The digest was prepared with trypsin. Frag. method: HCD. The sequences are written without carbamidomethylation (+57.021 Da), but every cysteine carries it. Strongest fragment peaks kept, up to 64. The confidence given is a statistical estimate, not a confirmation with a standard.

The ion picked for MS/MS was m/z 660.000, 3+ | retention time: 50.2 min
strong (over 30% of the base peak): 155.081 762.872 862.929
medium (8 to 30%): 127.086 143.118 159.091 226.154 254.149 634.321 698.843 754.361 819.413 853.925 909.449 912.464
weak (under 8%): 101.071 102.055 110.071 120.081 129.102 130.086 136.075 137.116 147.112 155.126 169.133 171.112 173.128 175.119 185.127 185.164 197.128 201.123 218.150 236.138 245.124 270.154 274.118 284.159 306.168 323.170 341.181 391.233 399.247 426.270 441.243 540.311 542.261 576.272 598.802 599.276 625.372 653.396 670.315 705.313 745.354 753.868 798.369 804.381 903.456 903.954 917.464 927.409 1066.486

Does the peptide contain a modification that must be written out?
The answer is no.

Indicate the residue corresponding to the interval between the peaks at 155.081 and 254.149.
The spacing of 99.068 matches valine (V), whose residue mass is 99.068.

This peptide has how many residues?
Length: 18 residues.

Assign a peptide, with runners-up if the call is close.
GPVSLQEAIREQASSYSR
Match confidence: 99%

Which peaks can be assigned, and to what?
[(862.929, "y15^2"), (155.081, "b2"), (762.872, "y13^2"), (127.086, "a2"), (912.464, "y16^2"), (819.413, "y14^2"), (698.843, "y12^2"), (634.321, "y11^2"), (754.361, "y13-17^2"), (853.925, "y15-18^2"), (226.154, "a3"), (254.149, "b3"), (173.128, "internal SL-28"), (169.133, "internal PV-28"), (175.119, "y1"), (136.075, "Y immonium"), (542.261, "y9^2"), (753.868, "y13-18^2"), (201.123, "internal SL"), (903.954, "y16-17^2"), (284.159, "internal PVS"), (598.802, "y10^2"), (927.409, "y8"), (798.369, "y7"), (341.181, "b4"), (323.170, "b4-18"), (670.315, "y6"), (1066.486, "y9-17"), (903.456, "y16-18^2"), (101.071, "Q immonium"), (236.138, "b3-18"), (197.128, "internal PV"), (185.127, "internal AI"), (599.276, "y5"), (102.055, "E immonium"), (245.124, "y2-17")]

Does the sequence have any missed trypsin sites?
Missed cleavages: 1; C-terminal to R10.

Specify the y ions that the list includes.
y1, y5, y6, y7, y8, y9, y10, y11, y12, y13, y14, y15 and y16.